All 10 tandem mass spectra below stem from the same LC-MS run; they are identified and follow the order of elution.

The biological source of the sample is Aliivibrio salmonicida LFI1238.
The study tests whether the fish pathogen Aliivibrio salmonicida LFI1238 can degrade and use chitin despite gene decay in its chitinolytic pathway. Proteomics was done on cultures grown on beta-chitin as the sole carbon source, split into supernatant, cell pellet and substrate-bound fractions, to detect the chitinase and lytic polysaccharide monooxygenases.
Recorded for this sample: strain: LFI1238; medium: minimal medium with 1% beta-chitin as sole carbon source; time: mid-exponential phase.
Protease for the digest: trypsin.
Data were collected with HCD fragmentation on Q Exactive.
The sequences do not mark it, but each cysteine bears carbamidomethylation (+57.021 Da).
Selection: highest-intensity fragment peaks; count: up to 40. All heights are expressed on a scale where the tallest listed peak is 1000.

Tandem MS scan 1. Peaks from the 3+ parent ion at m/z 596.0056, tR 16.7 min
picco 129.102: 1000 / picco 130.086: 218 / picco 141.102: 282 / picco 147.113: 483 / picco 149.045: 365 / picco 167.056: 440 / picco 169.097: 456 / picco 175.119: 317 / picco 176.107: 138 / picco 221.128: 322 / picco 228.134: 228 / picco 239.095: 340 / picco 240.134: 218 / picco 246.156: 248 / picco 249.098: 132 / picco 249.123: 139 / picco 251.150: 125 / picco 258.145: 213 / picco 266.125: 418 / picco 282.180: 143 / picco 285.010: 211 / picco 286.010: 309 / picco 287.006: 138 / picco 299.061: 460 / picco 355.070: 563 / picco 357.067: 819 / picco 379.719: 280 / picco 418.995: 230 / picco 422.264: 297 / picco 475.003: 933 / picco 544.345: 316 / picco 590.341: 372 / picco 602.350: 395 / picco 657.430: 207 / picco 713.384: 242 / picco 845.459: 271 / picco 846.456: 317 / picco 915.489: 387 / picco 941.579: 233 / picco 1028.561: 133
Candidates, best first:
  HQKPVPALGQQGGIVEK (fairly high, 90%)
Molecular formula: C79H132N24O23; Explained intensity: 34%; Precursor neutral mass: 1784.995 Da; Order not shown by the fragments: H1-Q2, K3-V5, P6-A7, G9-Q11, G12-E16
Interpreted peaks: 147.113 -> y1+, 602.350 -> y6+, 915.489 -> y9+, 266.125 -> b2+, 590.341 -> b5+, 379.719 -> b7++, 129.102 -> y1-H2O+, 130.086 -> y1-NH3+, 258.145 -> y2-H2O+, 713.384 -> y7-NH3+, 249.098 -> b2-NH3+, 228.134 -> GGI internal, 282.180 -> PAL internal

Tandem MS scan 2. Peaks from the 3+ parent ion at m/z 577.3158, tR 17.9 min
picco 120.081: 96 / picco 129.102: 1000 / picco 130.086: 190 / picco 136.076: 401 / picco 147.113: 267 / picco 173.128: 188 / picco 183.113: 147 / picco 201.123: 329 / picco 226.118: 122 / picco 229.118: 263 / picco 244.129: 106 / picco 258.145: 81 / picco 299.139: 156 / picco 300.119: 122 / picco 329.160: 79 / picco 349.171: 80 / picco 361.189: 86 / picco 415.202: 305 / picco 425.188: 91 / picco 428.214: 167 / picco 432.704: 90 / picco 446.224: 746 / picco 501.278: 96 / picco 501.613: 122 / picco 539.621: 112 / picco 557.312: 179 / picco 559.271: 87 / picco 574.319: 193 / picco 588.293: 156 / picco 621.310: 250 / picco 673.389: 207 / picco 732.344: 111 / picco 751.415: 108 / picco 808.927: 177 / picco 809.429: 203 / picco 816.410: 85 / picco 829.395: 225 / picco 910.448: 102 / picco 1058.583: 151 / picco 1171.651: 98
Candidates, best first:
  IDSDKLSGLQVKPSDK (high, 99%)
Molecular formula: C74H128N20O27; Explained intensity: 63%; Precursor neutral mass: 1728.926 Da; Order not shown by the fragments: S3-K5, S7-G8, L9-Q10, S14-D15
Interpreted peaks: 147.113 -> y1+, 349.171 -> y3+, 446.224 -> y4+, 574.319 -> y5+, 673.389 -> y6+, 1058.583 -> y10+, 751.415 -> y14++, 501.278 -> y14+++, 808.927 -> y15++, 539.621 -> y15+++, 229.118 -> b2+, 559.271 -> b5+, 816.410 -> b8+, 129.102 -> y1-H2O+, 130.086 -> y1-NH3+, 244.129 -> y2-H2O+, 428.214 -> y4-H2O+, 201.123 -> a2+, 258.145 -> LSG internal, 300.119 -> PSD internal, 501.613 -> y14+++ isotope, 809.429 -> y15++ isotope

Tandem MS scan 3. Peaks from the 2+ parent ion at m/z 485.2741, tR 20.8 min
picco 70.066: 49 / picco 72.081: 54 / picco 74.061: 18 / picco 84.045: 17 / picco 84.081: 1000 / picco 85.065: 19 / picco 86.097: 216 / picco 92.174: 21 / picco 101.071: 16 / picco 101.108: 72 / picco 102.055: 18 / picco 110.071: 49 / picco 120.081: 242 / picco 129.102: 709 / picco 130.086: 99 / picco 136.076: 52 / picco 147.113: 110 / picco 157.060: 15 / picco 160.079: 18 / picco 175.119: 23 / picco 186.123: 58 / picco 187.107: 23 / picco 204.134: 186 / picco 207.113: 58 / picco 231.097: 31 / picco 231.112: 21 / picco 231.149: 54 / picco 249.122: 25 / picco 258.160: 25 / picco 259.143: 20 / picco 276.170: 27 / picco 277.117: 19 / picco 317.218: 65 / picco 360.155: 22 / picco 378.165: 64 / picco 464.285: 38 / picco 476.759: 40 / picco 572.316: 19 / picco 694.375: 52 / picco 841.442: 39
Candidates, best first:
  KFTEFLGK (high, 99%)
Molecular formula: C47H72N10O12; Explained intensity: 85%; Precursor neutral mass: 968.534 Da; Order not shown by the fragments: T3-E4
Interpreted peaks: 147.113 -> y1+, 204.134 -> y2+, 317.218 -> y3+, 464.285 -> y4+, 694.375 -> y6+, 841.442 -> y7+, 276.170 -> b2+, 129.102 -> y1-H2O+, 130.086 -> y1-NH3+, 186.123 -> y2-H2O+, 187.107 -> y2-NH3+, 258.160 -> b2-H2O+, 259.143 -> b2-NH3+, 101.108 -> a1+, 476.759 -> parent-NH3++, 360.155 -> FTE-H2O internal, 378.165 -> FTE internal, 74.061 -> Imm-T, 84.045 -> Imm-E-H2O, 84.081 -> Imm-K-NH3, 86.097 -> Imm-L/I, 102.055 -> Imm-E, 120.081 -> Imm-F

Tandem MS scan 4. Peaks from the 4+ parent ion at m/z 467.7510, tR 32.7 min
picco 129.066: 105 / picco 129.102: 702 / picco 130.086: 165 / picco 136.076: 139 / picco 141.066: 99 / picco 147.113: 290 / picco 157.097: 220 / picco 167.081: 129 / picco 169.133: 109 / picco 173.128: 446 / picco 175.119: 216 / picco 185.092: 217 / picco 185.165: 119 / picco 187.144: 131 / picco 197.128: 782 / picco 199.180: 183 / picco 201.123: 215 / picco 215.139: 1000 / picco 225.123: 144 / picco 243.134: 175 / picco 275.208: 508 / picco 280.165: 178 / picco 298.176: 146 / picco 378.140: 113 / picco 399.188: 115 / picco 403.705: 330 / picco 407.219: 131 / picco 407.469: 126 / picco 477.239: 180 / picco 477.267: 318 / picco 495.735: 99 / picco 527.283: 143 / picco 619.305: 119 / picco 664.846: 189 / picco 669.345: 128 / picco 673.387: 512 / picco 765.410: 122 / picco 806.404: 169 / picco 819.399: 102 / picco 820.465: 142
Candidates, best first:
  ELPSLIEEHFPVSDKK (fairly high, 90%)
Molecular formula: C85H134N20O27; Explained intensity: 53%; Precursor neutral mass: 1866.975 Da; Order not shown by the fragments: E1-L2, P3-L5, I6-F10, P11-V12, S13-D14
Interpreted peaks: 147.113 -> y1+, 275.208 -> y2+, 477.267 -> y4+, 673.387 -> y6+, 664.846 -> y11++, 407.219 -> y14++++, 243.134 -> b2+, 129.102 -> y1-H2O+, 130.086 -> y1-NH3+, 225.123 -> b2-H2O+, 215.139 -> a2+, 280.165 -> LPS-H2O internal, 298.176 -> LPS internal, 399.188 -> PVSD internal, 527.283 -> PVSDK internal, 669.345 -> PSLIEE internal, 407.469 -> y14++++ isotope

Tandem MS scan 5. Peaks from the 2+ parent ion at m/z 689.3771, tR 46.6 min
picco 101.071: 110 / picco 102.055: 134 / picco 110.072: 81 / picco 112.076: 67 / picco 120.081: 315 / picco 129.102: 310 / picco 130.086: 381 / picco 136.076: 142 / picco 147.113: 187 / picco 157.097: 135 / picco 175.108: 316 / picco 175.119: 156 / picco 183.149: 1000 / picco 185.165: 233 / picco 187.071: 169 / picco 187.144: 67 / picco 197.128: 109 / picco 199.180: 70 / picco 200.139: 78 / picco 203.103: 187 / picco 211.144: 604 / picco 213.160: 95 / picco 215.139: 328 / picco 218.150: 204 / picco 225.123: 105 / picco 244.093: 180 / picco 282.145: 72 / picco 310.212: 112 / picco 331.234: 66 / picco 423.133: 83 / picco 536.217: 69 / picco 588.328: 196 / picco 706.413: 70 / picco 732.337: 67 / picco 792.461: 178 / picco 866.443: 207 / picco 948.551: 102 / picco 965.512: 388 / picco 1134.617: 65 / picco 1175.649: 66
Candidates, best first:
  TTPIVCFDLIAK (high, 99%)
Molecular formula: C63H104N14O18S; Explained intensity: 45%; Precursor neutral mass: 1376.740 Da; Order not shown by the fragments: P3-I4, F7-L9
Interpreted peaks: 147.113 -> y1+, 218.150 -> y2+, 331.234 -> y3+, 706.413 -> y6+, 866.443 -> y7+, 965.512 -> y8+, 1175.649 -> y10+, 588.328 -> y10++, 203.103 -> b2+, 129.102 -> y1-H2O+, 130.086 -> y1-NH3+, 200.139 -> y2-H2O+, 282.145 -> b3-H2O+, 175.108 -> a2+, 310.212 -> PIV internal, 423.133 -> CFD internal, 536.217 -> CFDL internal, 732.337 -> PIVCFD internal, 120.081 -> Imm-F

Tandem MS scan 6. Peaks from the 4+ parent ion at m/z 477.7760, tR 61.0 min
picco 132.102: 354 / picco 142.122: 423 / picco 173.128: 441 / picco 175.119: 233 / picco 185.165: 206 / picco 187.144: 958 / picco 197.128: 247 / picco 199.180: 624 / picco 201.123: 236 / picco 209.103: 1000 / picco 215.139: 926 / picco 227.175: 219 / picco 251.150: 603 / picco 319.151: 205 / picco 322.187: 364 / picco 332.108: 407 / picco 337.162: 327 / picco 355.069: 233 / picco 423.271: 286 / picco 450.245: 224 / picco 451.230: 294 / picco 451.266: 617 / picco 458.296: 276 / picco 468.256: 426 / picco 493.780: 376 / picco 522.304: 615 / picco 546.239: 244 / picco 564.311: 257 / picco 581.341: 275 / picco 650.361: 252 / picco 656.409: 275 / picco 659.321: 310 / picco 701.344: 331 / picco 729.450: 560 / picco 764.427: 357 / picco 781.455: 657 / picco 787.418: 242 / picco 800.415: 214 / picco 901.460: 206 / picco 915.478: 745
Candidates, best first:
  LTSDEIKQVISLIHAQL (high, 99%)
Molecular formula: C85H146N22O27; Explained intensity: 50%; Precursor neutral mass: 1907.075 Da; Order not shown by the fragments: L1-T2, S3-E5, V9-I10, S11-L12, H14-Q16
Interpreted peaks: 132.102 -> y1+, 468.256 -> y4+, 581.341 -> y5+, 781.455 -> y7+, 215.139 -> b2+, 546.239 -> b5+, 659.321 -> b6+, 787.418 -> b7+, 915.478 -> b8+, 450.245 -> y4-H2O+, 451.230 -> y4-NH3+, 764.427 -> y7-NH3+, 197.128 -> b2-H2O+, 187.144 -> a2+, 322.187 -> IHA internal, 332.108 -> SDE internal, 337.162 -> HAQ internal, 451.266 -> SLIH internal

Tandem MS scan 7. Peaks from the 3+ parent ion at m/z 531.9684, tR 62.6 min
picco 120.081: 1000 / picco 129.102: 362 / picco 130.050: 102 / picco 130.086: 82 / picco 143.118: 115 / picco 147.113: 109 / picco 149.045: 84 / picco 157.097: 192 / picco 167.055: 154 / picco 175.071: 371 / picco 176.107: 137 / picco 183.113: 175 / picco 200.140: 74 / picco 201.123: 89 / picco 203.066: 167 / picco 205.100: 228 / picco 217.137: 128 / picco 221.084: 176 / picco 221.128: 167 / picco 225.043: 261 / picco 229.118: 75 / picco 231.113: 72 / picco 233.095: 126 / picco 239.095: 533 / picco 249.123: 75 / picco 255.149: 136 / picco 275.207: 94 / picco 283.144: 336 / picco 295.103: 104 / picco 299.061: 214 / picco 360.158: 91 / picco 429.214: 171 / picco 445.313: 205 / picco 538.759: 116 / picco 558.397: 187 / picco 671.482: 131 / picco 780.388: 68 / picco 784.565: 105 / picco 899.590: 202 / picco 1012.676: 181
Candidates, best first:
  DSFTMLDILIGLKK (high, 99%)
Molecular formula: C73H124N16O21S; Explained intensity: 44%; Precursor neutral mass: 1592.883 Da; Order not shown by the fragments: D1-S2, F3-M5, G11-L12
Interpreted peaks: 147.113 -> y1+, 275.207 -> y2+, 445.313 -> y4+, 558.397 -> y5+, 671.482 -> y6+, 784.565 -> y7+, 899.590 -> y8+, 1012.676 -> y9+, 203.066 -> b2+, 129.102 -> y1-H2O+, 130.086 -> y1-NH3+, 175.071 -> a2+, 360.158 -> MLD internal, 120.081 -> Imm-F

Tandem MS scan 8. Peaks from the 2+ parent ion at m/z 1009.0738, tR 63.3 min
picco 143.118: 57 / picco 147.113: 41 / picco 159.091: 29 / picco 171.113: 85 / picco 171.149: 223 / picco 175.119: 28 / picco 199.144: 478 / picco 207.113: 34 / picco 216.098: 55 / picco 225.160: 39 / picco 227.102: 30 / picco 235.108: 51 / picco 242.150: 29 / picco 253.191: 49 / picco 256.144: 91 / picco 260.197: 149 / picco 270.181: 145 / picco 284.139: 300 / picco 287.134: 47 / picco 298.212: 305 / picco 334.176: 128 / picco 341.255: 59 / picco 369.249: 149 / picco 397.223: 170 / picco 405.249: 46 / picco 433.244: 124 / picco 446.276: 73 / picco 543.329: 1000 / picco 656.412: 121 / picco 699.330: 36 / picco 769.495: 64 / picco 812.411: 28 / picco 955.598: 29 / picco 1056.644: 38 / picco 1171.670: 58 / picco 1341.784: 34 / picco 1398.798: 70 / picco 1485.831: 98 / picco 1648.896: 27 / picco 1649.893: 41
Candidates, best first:
  VVVAYSGGLDTSVIIPWLK (high, 99%)
Molecular formula: C96H153N21O26; Explained intensity: 92%; Precursor neutral mass: 2016.133 Da; Order not shown by the fragments: G8-L9, S12-V13
Interpreted peaks: 147.113 -> y1+, 260.197 -> y2+, 446.276 -> y3+, 543.329 -> y4+, 656.412 -> y5+, 769.495 -> y6+, 955.598 -> y8+, 1056.644 -> y9+, 1171.670 -> y10+, 1341.784 -> y12+, 1398.798 -> y13+, 1485.831 -> y14+, 1648.896 -> y15+, 199.144 -> b2+, 298.212 -> b3+, 369.249 -> b4+, 171.149 -> a2+, 341.255 -> a4+, 143.118 -> VA-CO internal, 171.113 -> VA internal, 207.113 -> AY-CO internal, 235.108 -> AY internal, 256.144 -> PW-CO internal, 270.181 -> VVA internal, 284.139 -> PW internal, 334.176 -> VAY internal, 397.223 -> IPW internal, 433.244 -> VVAY internal, 159.091 -> Imm-W, 1649.893 -> y15+ isotope

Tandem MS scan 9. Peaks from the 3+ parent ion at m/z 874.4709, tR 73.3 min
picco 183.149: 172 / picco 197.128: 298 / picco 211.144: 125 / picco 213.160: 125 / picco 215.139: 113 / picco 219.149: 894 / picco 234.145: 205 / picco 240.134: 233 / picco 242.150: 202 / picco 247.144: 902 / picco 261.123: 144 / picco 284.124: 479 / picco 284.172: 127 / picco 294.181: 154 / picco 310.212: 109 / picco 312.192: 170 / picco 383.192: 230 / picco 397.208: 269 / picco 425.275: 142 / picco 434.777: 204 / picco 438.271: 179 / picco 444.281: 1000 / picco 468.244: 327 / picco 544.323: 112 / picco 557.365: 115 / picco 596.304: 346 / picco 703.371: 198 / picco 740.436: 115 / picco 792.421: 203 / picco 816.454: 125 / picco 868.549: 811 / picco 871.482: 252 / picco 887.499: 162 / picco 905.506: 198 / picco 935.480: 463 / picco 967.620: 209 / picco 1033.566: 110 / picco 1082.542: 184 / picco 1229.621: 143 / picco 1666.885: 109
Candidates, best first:
  FVLPGELAGAPVLQFFPFM[Oxidation]FLHK (fairly high, 90%)
Molecular formula: C131H189N27O28S; Explained intensity: 46%; Precursor neutral mass: 2620.391 Da; Order not shown by the fragments: F1-V2, L3-A10, P11-Q14, P17-M19, F20-L21, H22-K23
Interpreted peaks: 284.172 -> y2+, 544.323 -> y4+, 935.480 -> y7+, 468.244 -> y7++, 1082.542 -> y8+, 1229.621 -> y9+, 1666.885 -> y13+, 792.421 -> y21+++, 247.144 -> b2+, 871.482 -> y7-CH4SO+, 219.149 -> a2+, 242.150 -> LAG internal, 284.124 -> PGE internal, 310.212 -> VLP internal, 397.208 -> LPGE internal, 438.271 -> PVLQ internal

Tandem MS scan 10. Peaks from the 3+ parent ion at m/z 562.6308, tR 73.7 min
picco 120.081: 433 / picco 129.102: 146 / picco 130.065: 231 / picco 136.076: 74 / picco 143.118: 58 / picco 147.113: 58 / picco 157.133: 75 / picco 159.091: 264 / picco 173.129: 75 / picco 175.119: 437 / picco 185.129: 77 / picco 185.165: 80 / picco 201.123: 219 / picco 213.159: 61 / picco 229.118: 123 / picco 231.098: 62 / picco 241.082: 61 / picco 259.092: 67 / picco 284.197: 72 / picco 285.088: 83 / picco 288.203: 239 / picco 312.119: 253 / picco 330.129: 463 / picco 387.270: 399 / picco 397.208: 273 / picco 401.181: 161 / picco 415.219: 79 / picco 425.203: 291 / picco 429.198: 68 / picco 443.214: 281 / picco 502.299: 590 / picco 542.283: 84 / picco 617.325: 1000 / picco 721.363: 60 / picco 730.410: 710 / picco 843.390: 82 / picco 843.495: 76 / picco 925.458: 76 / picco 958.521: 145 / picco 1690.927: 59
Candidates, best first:
  EEAIVWDILDDVIR (high, 99%)
Molecular formula: C76H120N18O25; Explained intensity: 79%; Precursor neutral mass: 1684.871 Da; Order not shown by the fragments: none
Interpreted peaks: 175.119 -> y1+, 288.203 -> y2+, 387.270 -> y3+, 502.299 -> y4+, 617.325 -> y5+, 730.410 -> y6+, 843.495 -> y7+, 958.521 -> y8+, 259.092 -> b2+, 330.129 -> b3+, 443.214 -> b4+, 542.283 -> b5+, 843.390 -> b7+, 241.082 -> b2-H2O+, 312.119 -> b3-H2O+, 425.203 -> b4-H2O+, 231.098 -> a2+, 415.219 -> a4+, 157.133 -> AI-CO internal, 185.129 -> AI internal, 185.165 -> IV-CO internal, 201.123 -> DI-CO internal, 213.159 -> IV internal, 229.118 -> DI internal, 284.197 -> AIV internal, 401.181 -> VWD internal, 159.091 -> Imm-W